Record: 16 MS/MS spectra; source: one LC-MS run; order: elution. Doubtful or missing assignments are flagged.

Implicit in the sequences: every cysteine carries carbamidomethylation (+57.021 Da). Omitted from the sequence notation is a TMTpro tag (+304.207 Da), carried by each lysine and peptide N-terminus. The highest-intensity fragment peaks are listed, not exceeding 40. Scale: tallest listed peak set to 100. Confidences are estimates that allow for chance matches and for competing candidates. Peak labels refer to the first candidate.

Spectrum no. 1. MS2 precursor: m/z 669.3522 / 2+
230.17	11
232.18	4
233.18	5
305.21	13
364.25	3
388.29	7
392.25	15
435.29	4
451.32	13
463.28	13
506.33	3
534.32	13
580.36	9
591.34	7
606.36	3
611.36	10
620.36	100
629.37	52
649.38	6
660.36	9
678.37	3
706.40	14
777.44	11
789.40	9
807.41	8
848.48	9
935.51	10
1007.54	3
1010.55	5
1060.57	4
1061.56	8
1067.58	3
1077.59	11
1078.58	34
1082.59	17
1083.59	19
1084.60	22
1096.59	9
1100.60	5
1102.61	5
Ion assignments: 451.32 -> y1; 580.36 -> y2; 392.25 -> b1; 463.28 -> b2; 534.32 -> b3; 591.34 -> b4; 649.38 -> y3-H3PO4; 706.40 -> y4-H3PO4; 777.44 -> y5-H3PO4; 848.48 -> y6-H3PO4; 660.36 -> b5-H3PO4; 789.40 -> b6-H3PO4; 364.25 -> a1; 435.29 -> a2; 506.33 -> a3; 620.36 -> precursor-H3PO4^2+; 305.21 -> tag ion
Leading candidate: SAAGS[+79.9663]EK (prob. 0.99)
Modifications: phosphorylation on S5 | Error: +1.0 ppm | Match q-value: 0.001 | Protein match: Transcription elongation factor SPT5 (SUPT5H, O00267)

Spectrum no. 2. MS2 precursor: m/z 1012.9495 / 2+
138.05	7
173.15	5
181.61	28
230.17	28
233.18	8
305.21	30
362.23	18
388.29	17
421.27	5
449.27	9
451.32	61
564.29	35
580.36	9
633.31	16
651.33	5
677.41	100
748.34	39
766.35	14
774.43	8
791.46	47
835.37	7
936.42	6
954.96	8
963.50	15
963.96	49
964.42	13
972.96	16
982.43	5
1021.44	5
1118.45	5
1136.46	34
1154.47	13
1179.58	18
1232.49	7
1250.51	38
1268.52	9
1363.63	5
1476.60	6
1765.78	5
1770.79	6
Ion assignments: 451.32 -> y1; 580.36 -> y2; 677.41 -> y3; 791.46 -> y4; 963.50 -> y6; 362.23 -> b1; 449.27 -> b2; 564.29 -> b3; 651.33 -> b4; 766.35 -> b5; 774.43 -> y4-NH3; 1363.63 -> y10-H3PO4; 633.31 -> b4-H2O; 748.34 -> b5-H2O; 835.37 -> b6-H3PO4; 964.42 -> b7-H3PO4; 1021.44 -> b8-H3PO4; 1136.46 -> b9-H3PO4; 1250.51 -> b10-H3PO4; 1476.60 -> b12-H3PO4; 421.27 -> a2; 963.96 -> precursor-H3PO4^2+; 305.21 -> tag ion
Leading candidate: GSDSDS[+79.9663]EGDNPEK (prob. 0.90); GSDS[+79.9663]DSEGDNPEK (prob. 0.10)
Modifications: phosphorylation on S6 | Error: -1.2 ppm | Protein match: Vacuolar protein sorting-associated protein 4A (VPS4A, Q9UN37)

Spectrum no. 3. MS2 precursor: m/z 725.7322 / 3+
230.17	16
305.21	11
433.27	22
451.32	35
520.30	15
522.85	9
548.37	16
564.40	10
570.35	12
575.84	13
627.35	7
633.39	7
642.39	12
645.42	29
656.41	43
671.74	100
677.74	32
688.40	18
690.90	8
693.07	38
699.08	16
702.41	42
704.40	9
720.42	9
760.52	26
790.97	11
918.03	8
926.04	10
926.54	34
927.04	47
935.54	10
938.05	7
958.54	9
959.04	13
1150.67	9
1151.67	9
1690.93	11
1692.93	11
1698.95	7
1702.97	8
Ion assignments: 451.32 -> y1; 564.40 -> y2; 760.52 -> y4; 522.85 -> y6^2+; 688.40 -> y9^2+; 433.27 -> b1; 520.30 -> b2; 633.39 -> b3; 656.41 -> y9-CH4SO^2+; 702.41 -> b4-H3PO4; 693.07 -> precursor-H3PO4^3+; 704.40 -> precursor-CH4SO^3+; 305.21 -> tag ion
Leading candidate: QSLS[+79.9663]PM[+15.9949]SQRPVLK (prob. 0.95); QSLSPM[+15.9949]S[+79.9663]QRPVLK (prob. 0.05)
Modifications: phosphorylation on S4 and oxidation on M6 | Error: -1.5 ppm | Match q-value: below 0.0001 | Protein match: Protein diaphanous homolog 3 (DIAPH3, Q9NSV4)

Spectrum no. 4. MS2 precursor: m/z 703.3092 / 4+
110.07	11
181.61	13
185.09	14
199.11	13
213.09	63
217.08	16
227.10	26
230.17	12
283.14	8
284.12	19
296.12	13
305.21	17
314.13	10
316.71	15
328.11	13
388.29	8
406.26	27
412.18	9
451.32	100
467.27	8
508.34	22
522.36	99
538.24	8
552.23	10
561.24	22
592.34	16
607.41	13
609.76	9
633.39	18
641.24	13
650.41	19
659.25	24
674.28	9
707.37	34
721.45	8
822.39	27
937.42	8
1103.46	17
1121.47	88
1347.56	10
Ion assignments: 451.32 -> y1; 522.36 -> y2; 650.41 -> y3; 721.45 -> y4; 467.27 -> y6^2+; 406.26 -> b1; 592.34 -> b2; 707.37 -> b3; 822.39 -> b4; 937.42 -> b5; 633.39 -> y3-NH3; 1121.47 -> b7-H3PO4; 1347.56 -> b9-H3PO4; 185.09 -> internal DP-CO; 199.11 -> internal PE-CO; 213.09 -> internal DP; 217.08 -> internal ES; 227.10 -> internal PE; 284.12 -> internal PDA; 296.12 -> internal PES-H2O; 314.13 -> internal PES; 328.11 -> internal DPD; 412.18 -> internal PDAQ; 659.25 -> internal PESETD; 305.21 -> tag ion
Leading candidate: TWDDDS[+79.9663]DPESETDPDAQAK (prob. 0.99)
Modifications: phosphorylation on S6 | Error: -0.8 ppm | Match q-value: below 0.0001 | Protein match: F-box/WD repeat-containing protein 9 (FBXW9, Q5XUX1)

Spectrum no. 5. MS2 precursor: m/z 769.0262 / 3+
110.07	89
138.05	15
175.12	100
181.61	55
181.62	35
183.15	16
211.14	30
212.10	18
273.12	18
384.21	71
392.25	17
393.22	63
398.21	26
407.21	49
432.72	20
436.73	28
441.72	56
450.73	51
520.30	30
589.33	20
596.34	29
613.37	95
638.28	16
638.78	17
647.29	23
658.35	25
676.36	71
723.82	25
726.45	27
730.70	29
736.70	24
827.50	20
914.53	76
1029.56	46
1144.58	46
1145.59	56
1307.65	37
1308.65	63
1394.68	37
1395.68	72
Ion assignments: 175.12 -> y1; 613.37 -> y5; 726.45 -> y6; 827.50 -> y7; 914.53 -> y8; 1029.56 -> y9; 1144.58 -> y10; 1307.65 -> y11; 1394.68 -> y12; 392.25 -> b1; 520.30 -> b2; 273.12 -> y2-NH3; 596.34 -> y5-NH3; 589.33 -> b3-H3PO4; 676.36 -> b4-H3PO4; 407.21 -> b5-H3PO4^2+; 450.73 -> b6-H3PO4^2+; 647.29 -> b9-H3PO4^2+; 183.15 -> internal LP-CO; 211.14 -> internal LP; 110.07 -> imm H; 1145.59 -> y10 M+1
Leading candidate: SQS[+79.9663]SHSYDDSTLPLIDR (prob. 0.85); SQSS[+79.9663]HSYDDSTLPLIDR (prob. 0.15)
Modifications: phosphorylation on S3 | Error: -1.2 ppm | Protein match: Catenin delta-1 (CTNND1, O60716)

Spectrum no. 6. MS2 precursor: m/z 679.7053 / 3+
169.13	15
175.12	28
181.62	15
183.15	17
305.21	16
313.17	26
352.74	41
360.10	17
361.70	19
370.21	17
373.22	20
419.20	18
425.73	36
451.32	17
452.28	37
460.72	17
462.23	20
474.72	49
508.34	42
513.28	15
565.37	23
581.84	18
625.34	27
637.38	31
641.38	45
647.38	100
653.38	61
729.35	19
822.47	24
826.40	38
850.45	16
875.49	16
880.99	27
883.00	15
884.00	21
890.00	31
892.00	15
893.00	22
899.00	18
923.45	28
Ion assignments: 175.12 -> y1; 352.74 -> y3^2+; 452.28 -> b1; 565.37 -> b2; 822.47 -> b4; 305.21 -> tag ion
Leading candidate: FIQELSGSS[+79.9663]PKR (prob. 0.55); FIQELS[+79.9663]GSSPKR (prob. 0.20); FIQELSGS[+79.9663]SPKR (prob. 0.15)
Protein match: Transcription factor AP-4 (TFAP4, Q01664)

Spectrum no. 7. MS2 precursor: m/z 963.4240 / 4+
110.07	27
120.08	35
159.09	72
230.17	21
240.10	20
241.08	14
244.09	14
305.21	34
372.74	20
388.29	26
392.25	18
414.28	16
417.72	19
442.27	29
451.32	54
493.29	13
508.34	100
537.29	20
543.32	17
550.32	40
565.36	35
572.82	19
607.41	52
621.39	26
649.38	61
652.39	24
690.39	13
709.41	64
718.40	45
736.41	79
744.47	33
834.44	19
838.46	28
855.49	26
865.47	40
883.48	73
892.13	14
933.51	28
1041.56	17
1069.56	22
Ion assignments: 451.32 -> y1; 565.36 -> y2; 652.39 -> y3; 709.41 -> y4; 838.46 -> y5; 392.25 -> b1; 493.29 -> b2; 550.32 -> b3; 649.38 -> b4; 736.41 -> b5; 883.48 -> b6; 1069.56 -> b7; 718.40 -> b5-H2O; 865.47 -> b6-H2O; 621.39 -> a4; 855.49 -> a6; 1041.56 -> a7; 244.09 -> internal QD; 120.08 -> imm F; 159.09 -> imm W; 305.21 -> tag ion
Leading candidate: STGVSFWTQDS[+79.9663]DENEQEQQSDTEEGSNK (prob. 0.25); STGVSFWT[+79.9663]QDSDENEQEQQSDTEEGSNK (prob. 0.25); STGVSFWTQDSDENEQEQQS[+79.9663]DTEEGSNK (prob. 0.25); STGVSFWTQDSDENEQEQQSDT[+79.9663]EEGSNK (prob. 0.15)
Protein match: Protein phosphatase 1 regulatory subunit 12A (PPP1R12A, O14974)

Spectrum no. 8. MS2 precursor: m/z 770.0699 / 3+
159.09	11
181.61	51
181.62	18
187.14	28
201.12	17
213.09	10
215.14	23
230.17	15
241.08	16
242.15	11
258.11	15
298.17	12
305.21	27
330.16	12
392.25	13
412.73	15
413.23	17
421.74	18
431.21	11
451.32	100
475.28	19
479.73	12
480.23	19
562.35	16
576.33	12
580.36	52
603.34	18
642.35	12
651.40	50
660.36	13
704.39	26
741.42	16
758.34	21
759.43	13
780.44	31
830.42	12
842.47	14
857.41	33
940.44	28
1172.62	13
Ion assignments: 451.32 -> y1; 580.36 -> y2; 651.40 -> y3; 780.44 -> y4; 392.25 -> b1; 758.34 -> b4; 857.41 -> b5; 562.35 -> y2-H2O; 475.28 -> b2-H3PO4; 603.34 -> b3-H3PO4; 660.36 -> b4-H3PO4; 759.43 -> b5-H3PO4; 940.44 -> b6-H2O; 187.14 -> internal TL-CO; 201.12 -> internal VT; 215.14 -> internal TL; 242.15 -> internal LQ; 258.11 -> internal QE; 330.16 -> internal LTD; 431.21 -> internal TLTD; 305.21 -> tag ion
Leading candidate: ST[+79.9663]QGVTLTDLQEAEK (prob. 0.95)
Modifications: phosphorylation on T2 | Error: +1.0 ppm | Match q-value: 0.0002 | Protein match: Protein phosphatase 1 regulatory subunit 12A (PPP1R12A, O14974)

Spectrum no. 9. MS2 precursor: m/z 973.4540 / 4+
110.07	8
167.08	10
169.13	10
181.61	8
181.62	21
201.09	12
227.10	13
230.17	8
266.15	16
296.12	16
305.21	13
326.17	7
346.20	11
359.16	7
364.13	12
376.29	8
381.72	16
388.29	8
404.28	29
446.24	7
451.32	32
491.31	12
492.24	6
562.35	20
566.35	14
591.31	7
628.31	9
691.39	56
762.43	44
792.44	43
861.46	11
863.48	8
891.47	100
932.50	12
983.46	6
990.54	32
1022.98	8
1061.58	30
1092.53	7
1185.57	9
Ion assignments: 451.32 -> y1; 566.35 -> y2; 792.44 -> y4; 404.28 -> b1; 491.31 -> b2; 562.35 -> b3; 691.39 -> b4; 762.43 -> b5; 891.47 -> b6; 990.54 -> b7; 1061.58 -> b8; 861.46 -> y5-H3PO4; 932.50 -> y6-H3PO4; 1092.53 -> y7-H3PO4; 376.29 -> a1; 863.48 -> a6; 201.09 -> internal AE; 227.10 -> internal PE; 326.17 -> internal PEV; 359.16 -> internal TQE; 364.13 -> internal PVS[+79.9663]; 110.07 -> imm H; 305.21 -> tag ion
Leading candidate: VSAEAEVAPVS[+79.9663]PEVTQEVVEEHCAS[+79.9663]PEDK (prob. 0.90); VSAEAEVAPVSPEVT[+79.9663]QEVVEEHCAS[+79.9663]PEDK (prob. 0.10)
Modifications: phosphorylation on S11 and phosphorylation on S25 | Error: +0.0 ppm | Protein match: Microtubule-associated protein 1B (MAP1B, P46821)

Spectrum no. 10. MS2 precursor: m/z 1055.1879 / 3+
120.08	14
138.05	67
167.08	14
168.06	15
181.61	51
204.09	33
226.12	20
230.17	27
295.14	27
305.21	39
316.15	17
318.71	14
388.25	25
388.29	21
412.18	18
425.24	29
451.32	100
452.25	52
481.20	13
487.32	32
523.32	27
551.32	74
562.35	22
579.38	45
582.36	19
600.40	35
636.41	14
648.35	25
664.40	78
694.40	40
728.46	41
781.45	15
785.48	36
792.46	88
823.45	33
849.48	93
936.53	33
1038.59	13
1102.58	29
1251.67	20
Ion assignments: 451.32 -> y1; 579.38 -> y2; 694.40 -> y3; 823.45 -> y4; 936.53 -> y5; 1251.67 -> y8; 452.25 -> b1; 551.32 -> b2; 664.40 -> b3; 792.46 -> b4; 849.48 -> b5; 562.35 -> y2-NH3; 487.32 -> b2-CH4SO; 600.40 -> b3-CH4SO; 728.46 -> b4-CH4SO; 785.48 -> b5-CH4SO; 1102.58 -> b8-H3PO4; 523.32 -> a2; 636.41 -> a3; 226.12 -> internal PQ; 316.15 -> internal VTD; 412.18 -> internal PQGE; 305.21 -> tag ion
Leading candidate: M[+15.9949]VIQGPSS[+79.9663]PQGEAMVTDVLEDQK (prob. 0.75); M[+15.9949]VIQGPS[+79.9663]SPQGEAMVTDVLEDQK (prob. 0.25)
Protein match: TP53-binding protein 1 (TP53BP1, Q12888)

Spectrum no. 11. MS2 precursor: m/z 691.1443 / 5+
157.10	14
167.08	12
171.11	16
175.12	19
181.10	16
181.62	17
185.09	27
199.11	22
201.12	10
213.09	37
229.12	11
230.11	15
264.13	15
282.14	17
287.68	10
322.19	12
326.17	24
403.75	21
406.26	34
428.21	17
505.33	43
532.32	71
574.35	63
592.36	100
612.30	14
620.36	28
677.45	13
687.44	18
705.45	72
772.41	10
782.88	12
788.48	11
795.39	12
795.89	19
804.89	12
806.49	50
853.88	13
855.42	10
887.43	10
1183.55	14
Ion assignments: 175.12 -> y1; 322.19 -> y2; 532.32 -> y4; 406.26 -> b1; 505.33 -> b2; 592.36 -> b3; 705.45 -> b4; 806.49 -> b5; 1183.55 -> y10-H3PO4; 574.35 -> b3-H2O; 687.44 -> b4-H2O; 788.48 -> b5-H2O; 677.45 -> a4; 157.10 -> internal PS-CO; 167.08 -> internal PS-H2O; 171.11 -> internal TP-CO; 181.10 -> internal TP-H2O; 185.09 -> internal PS; 199.11 -> internal TP; 201.12 -> internal SL; 213.09 -> internal PD; 229.12 -> internal VE; 230.11 -> internal TQ; 264.13 -> internal PSP-H2O; 282.14 -> internal PSP; 326.17 -> internal PDL; 428.21 -> internal PTTQ; 612.30 -> internal PSPTTQ
Leading candidate: TVSLTPSPTTQVETPDLVDHDNTS[+79.9663]PLFR (prob. 0.70); TVSLTPSPTTQVETPDLVDHDNT[+79.9663]SPLFR (prob. 0.10); TVSLTPS[+79.9663]PTTQVETPDLVDHDNTSPLFR (prob. 0.05); something else (prob. 0.15)
Protein match: Tyrosine-protein phosphatase non-receptor type 12 (PTPN12, Q05209)

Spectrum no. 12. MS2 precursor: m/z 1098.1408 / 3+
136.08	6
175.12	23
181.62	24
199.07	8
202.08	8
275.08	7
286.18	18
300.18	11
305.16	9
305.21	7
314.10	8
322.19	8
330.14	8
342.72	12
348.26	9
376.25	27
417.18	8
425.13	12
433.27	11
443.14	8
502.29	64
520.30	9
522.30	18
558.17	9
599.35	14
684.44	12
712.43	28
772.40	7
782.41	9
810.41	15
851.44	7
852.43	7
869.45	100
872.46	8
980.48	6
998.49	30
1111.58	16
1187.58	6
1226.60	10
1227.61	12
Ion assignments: 175.12 -> y1; 322.19 -> y2; 522.30 -> y4; 772.40 -> y6; 869.45 -> y7; 998.49 -> y8; 1111.58 -> y9; 1226.60 -> y10; 376.25 -> b1; 433.27 -> b2; 810.41 -> b5; 305.16 -> y2-NH3; 851.44 -> y7-H2O; 852.43 -> y7-NH3; 980.48 -> y8-H2O; 502.29 -> b3-H3PO4; 599.35 -> b4-H3PO4; 712.43 -> b5-H3PO4; 872.46 -> b6-H3PO4; 1187.58 -> b9-H3PO4; 348.26 -> a1; 782.41 -> a5; 202.08 -> internal NS; 275.08 -> internal CN; 136.08 -> imm Y; 305.21 -> tag ion; 1227.61 -> y10 M+1
Leading candidate: AGS[+79.9663]PLCNSNLQDS[+79.9663]EEDIEPSYSLFR (prob. 0.90); AGS[+79.9663]PLCNS[+79.9663]NLQDSEEDIEPSYSLFR (prob. 0.05)
Modifications: phosphorylation on S3 and phosphorylation on S13 | Error: +0.0 ppm | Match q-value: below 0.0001 | Protein match: Rho GTPase-activating protein 35 (ARHGAP35, Q9NRY4)

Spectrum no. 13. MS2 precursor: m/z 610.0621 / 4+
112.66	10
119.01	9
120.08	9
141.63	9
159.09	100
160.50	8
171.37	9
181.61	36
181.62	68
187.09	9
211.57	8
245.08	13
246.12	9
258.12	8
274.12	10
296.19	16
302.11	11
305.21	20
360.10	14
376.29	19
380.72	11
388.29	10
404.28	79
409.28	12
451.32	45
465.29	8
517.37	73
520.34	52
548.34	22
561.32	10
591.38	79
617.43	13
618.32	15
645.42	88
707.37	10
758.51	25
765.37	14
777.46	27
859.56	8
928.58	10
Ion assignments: 451.32 -> y1; 618.32 -> y2; 404.28 -> b1; 517.37 -> b2; 645.42 -> b3; 758.51 -> b4; 859.56 -> b5; 520.34 -> y2-H3PO4; 591.38 -> y3-H3PO4; 296.19 -> y3-H3PO4^2+; 777.46 -> y4-H3PO4; 928.58 -> b6-H2O; 376.29 -> a1; 617.43 -> a3; 245.08 -> internal DE; 246.12 -> internal SW-CO; 258.12 -> internal AW; 274.12 -> internal SW; 302.11 -> internal WD; 360.10 -> internal DED; 159.09 -> imm W; 305.21 -> tag ion
Leading candidate: VLQLTSWDEDAWAS[+79.9663]K (prob. 0.99)
Modifications: phosphorylation on S14 | Error: -1.2 ppm | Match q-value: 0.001 | Protein match: Vinculin (VCL, P18206)

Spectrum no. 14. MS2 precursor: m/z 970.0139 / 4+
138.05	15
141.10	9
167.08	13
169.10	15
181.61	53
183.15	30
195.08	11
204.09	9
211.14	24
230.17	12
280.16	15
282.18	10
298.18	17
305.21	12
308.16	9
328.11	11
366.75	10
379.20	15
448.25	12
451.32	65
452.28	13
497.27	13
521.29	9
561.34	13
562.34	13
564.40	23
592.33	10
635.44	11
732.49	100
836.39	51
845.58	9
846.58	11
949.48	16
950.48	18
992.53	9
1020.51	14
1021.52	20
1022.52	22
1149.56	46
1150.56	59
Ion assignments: 451.32 -> y1; 564.40 -> y2; 635.44 -> y3; 732.49 -> y4; 366.75 -> y4^2+; 845.58 -> y5; 521.29 -> b2; 592.33 -> b3; 836.39 -> b5; 949.48 -> b6; 1020.51 -> b7; 1149.56 -> b8; 141.10 -> internal AP-CO; 169.10 -> internal AP; 183.15 -> internal PL-CO; 211.14 -> internal PL; 280.16 -> internal PLS-H2O; 282.18 -> internal APL; 298.18 -> internal PLS; 497.27 -> internal PLSQA; 305.21 -> tag ion; 950.48 -> b6 M+1; 1150.56 -> b8 M+1
Leading candidate: SEAEDLAEPLSSTEGVAPLSQAPS[+79.9663]PLAIPAIK (prob. 0.55); SEAEDLAEPLS[+79.9663]STEGVAPLSQAPSPLAIPAIK (prob. 0.10); SEAEDLAEPLSS[+79.9663]TEGVAPLSQAPSPLAIPAIK (prob. 0.10); SEAEDLAEPLSSTEGVAPLS[+79.9663]QAPSPLAIPAIK (prob. 0.10); something else (prob. 0.15)
Protein match: Nuclear factor related to kappa-B-binding protein (NFRKB, Q6P4R8)

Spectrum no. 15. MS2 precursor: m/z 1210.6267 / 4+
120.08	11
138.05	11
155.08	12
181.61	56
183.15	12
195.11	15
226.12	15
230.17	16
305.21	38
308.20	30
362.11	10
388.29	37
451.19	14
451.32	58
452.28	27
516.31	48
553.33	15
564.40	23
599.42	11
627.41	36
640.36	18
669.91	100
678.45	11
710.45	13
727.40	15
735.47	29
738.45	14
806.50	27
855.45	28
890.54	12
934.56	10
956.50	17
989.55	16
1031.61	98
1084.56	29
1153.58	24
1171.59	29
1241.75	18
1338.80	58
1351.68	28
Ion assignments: 451.32 -> y1; 564.40 -> y2; 678.45 -> y3; 735.47 -> y4; 806.50 -> y5; 934.56 -> y7; 1031.61 -> y8; 516.31 -> y8^2+; 1241.75 -> y10; 1338.80 -> y11; 669.91 -> y11^2+; 452.28 -> b1; 553.33 -> b2; 640.36 -> b3; 727.40 -> b4; 855.45 -> b5; 956.50 -> b6; 1084.56 -> b7; 1171.59 -> b8; 1153.58 -> b8-H2O; 1351.68 -> b10-H3PO4; 989.55 -> b13-H3PO4^2+; 155.08 -> internal PG; 195.11 -> internal PP; 226.12 -> internal PGA; 308.20 -> internal PPL; 362.11 -> internal PPS[+79.9663]; 627.41 -> internal PPK; 120.08 -> imm F; 305.21 -> tag ion
Leading candidate: FTSSQTQSPT[+79.9663]PPKPPS[+79.9663]PSFELGLSSFPPLPGAAGNLK (prob. 0.50); FTSSQTQSPT[+79.9663]PPKPPSPSFELGLS[+79.9663]SFPPLPGAAGNLK (prob. 0.15); FTSSQTQSPT[+79.9663]PPKPPSPS[+79.9663]FELGLSSFPPLPGAAGNLK (prob. 0.10); FTSSQTQSPT[+79.9663]PPKPPSPSFELGLSS[+79.9663]FPPLPGAAGNLK (prob. 0.05); something else (prob. 0.20)
Protein match: La-related protein 4B (LARP4B, Q92615)

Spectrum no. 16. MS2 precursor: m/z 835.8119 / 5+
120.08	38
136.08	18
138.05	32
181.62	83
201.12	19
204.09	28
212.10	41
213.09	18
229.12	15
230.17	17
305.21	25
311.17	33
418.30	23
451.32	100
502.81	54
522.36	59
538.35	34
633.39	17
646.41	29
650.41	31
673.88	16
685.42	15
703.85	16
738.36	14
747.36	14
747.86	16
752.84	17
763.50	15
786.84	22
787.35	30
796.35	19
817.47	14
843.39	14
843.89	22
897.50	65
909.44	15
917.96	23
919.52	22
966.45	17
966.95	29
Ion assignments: none made
Leading candidate: unknown

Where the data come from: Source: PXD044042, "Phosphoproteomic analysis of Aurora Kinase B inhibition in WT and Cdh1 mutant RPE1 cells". The biological material was derived from Homo sapiens. Sample details: strain: RPE1; material: cells; tmt mix: wild type and Cdh1 mutant, barasertib and untreated. Digestion of the proteins employed trypsin. Mass spectrometer: Orbitrap Eclipse. Fragmentation method: HCD.